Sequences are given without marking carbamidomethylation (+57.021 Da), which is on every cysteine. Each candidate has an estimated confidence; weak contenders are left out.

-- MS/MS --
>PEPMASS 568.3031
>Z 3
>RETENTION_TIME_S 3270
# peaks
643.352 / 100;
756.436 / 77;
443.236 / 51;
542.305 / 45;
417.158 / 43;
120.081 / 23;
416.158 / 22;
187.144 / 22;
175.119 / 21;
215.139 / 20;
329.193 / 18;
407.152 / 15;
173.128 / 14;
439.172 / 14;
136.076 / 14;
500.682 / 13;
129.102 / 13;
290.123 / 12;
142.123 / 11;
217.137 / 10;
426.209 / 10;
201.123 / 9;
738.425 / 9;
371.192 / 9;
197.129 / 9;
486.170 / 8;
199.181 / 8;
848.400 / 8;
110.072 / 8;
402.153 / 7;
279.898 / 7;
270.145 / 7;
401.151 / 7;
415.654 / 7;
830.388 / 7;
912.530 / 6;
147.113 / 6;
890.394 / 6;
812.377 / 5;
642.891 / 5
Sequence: ITSSLSSDGVLTVNGPR
Conf.: firm
Modified residues: none; Elemental formula: C71H123N21O27; Theoretical neutral mass: 1701.8897 Da; Share of listed intensity explained: 61%; Bonds covered: 9 of 16; Precursor neutral mass: 1701.887 Da; Residues the ladder does not order: I1-T2, S3-D8, G15-P16
Fragment assignments:
173.128  int SL-CO
175.119  y1
187.144  a2
197.129  b2-H2O
201.123  int SL
215.139  b2
329.193  y3
371.192  b4-H2O
426.209  y4-NH3
443.236  y4
542.305  y5
643.352  y6
738.425  y7-H2O
756.436  y7
830.388  b9-H2O
848.400  b9
912.530  y9

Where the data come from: Biological source: Homo sapiens. Conditions of this sample: material: kidney tissue; method: LC-MS/MS, Q Exactive HF. Fragmented using HCD.